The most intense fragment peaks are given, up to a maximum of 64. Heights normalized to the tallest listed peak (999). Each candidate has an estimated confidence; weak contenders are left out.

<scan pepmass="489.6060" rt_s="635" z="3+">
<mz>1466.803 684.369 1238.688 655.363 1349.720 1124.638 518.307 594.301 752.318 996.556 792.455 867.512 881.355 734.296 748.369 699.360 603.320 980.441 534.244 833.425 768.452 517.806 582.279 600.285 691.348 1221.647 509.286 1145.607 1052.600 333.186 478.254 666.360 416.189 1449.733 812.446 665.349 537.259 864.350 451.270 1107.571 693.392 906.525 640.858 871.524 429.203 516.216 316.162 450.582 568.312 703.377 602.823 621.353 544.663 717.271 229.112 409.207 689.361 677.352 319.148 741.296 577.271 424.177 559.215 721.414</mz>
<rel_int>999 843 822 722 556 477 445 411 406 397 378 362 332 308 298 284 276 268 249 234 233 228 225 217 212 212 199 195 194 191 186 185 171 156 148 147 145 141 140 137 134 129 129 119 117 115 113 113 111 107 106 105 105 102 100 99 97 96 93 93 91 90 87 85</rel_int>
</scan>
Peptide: VENKEVLHGKKW, almost certain
Modified residues: none
Elemental formula: C67H107N19O18
Error: -5.4 ppm
Backbone bonds with an ion: 9 of 11
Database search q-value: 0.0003
Organism: Homo sapiens
Observed mass: 1465.796 Da
Identified fragments: 333.19 is y2, 518.31 is y4, 655.36 is y5, 768.45 is y6, 867.51 is y7, 996.56 is y8, 1124.64 is y9, 1238.69 is y10, 684.37 is y11²⁺, 229.11 is b2, 600.29 is b5, 699.36 is b6, 812.45 is b7, 316.16 is y2-NH3, 1221.65 is y10-NH3, 1349.72 is y11-H2O, 582.28 is b5-H2O, 1466.80 is prec, 451.27 is internal HGKK

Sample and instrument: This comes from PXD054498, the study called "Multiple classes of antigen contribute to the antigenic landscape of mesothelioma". Taxonomy: Homo sapiens. Experimental condition: material: pleural effusion cells; clinical group: epithelioid malignant pleural mesothelioma; extract: HLA class I peptides (W6/32 immunoprecipitation). The peptides went into the measurement without being digested by a protease. The instrument used was Bruker Daltonics timsTOF series.